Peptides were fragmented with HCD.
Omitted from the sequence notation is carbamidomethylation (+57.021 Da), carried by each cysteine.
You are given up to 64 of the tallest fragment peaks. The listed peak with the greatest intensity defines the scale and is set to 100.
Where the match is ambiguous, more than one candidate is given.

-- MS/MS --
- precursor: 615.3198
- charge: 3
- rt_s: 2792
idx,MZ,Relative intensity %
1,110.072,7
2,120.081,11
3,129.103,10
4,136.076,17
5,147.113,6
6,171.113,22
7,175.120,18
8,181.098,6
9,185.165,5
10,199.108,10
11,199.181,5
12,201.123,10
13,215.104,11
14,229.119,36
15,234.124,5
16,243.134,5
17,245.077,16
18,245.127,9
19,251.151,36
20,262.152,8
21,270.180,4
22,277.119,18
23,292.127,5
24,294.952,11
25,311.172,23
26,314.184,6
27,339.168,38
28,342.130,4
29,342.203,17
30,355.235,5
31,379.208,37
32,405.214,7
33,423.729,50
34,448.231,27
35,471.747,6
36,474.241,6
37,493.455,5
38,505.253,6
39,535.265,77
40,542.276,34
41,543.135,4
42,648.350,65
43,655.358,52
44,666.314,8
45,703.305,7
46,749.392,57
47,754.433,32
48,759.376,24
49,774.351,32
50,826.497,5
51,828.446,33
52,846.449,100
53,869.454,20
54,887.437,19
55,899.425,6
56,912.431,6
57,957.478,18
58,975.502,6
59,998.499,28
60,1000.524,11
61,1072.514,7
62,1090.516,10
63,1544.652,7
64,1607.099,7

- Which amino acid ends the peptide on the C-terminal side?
  That is arginine (R).

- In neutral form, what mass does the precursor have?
  In daltons, 1842.938, from (m/z − 1.00728) × 3.

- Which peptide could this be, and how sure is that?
  1. IHQYLVDEPTLSWSR (near certain)

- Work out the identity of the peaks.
  846.449 y7; 535.265 y4; 648.350 y5; 749.392 y6; 655.358 b5; 423.729 y7^2+; 379.208 b3; 251.151 b2; 542.276 b4; 828.446 y7-H2O; 754.433 b6; 998.499 b8; 448.231 y3; 171.113 int(PT-CO); 869.454 b7; 957.478 y8-H2O; 175.120 y1; 136.076 imm(Y); 245.077 int(DE); 215.104 int(VD); 201.123 int(LS); 1090.516 y9; 199.108 int(PT); 245.127 y2-NH3; 262.152 y2; 405.214 int(QYL); 110.072 imm(H); 1072.514 y9-H2O; 181.098 int(PT-H2O); 975.502 y8; 342.130 int(DEP)

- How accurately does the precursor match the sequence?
  Using the theoretical m/z of 615.3161, one obtains an error of +6.0 ppm.

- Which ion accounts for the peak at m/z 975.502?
  Peak at m/z 975.502, assigned y8: the last 8 residues (EPTLSWSR), charge 1+.